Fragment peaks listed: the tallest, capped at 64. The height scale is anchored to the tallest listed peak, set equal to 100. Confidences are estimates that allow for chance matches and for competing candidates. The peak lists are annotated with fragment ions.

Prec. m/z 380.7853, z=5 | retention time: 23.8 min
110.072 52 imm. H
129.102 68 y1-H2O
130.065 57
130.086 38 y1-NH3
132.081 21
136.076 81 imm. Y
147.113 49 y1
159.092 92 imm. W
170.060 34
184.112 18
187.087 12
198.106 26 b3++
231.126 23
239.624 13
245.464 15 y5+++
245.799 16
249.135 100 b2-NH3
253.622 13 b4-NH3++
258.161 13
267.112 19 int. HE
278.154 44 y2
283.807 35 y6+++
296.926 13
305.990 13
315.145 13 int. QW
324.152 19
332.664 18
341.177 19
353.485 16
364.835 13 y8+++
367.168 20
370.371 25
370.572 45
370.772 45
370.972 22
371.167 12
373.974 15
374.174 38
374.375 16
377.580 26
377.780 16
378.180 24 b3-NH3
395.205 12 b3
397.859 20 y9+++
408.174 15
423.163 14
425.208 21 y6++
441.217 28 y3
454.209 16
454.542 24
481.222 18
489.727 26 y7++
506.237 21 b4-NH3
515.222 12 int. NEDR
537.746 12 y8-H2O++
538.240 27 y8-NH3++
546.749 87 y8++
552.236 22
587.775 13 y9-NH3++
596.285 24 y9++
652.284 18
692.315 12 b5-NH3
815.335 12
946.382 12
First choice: KHEQWVNEDRHYMK (firm)
Modified residues: none
Monoisotopic mass: 1898.8846 Da
Matched intensity: 58%
Bonds covered: 9 of 13
Protein: Mitotic checkpoint serine/threonine-protein kinase BUB1 (BUB1, O43683)
Organism: Homo sapiens
Order taken from the database: K1-E3, Q4-W5, R10-H11

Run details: Sample source (organism): Homo sapiens. Digestion was done with trypsin. Fragment ions were generated by HCD.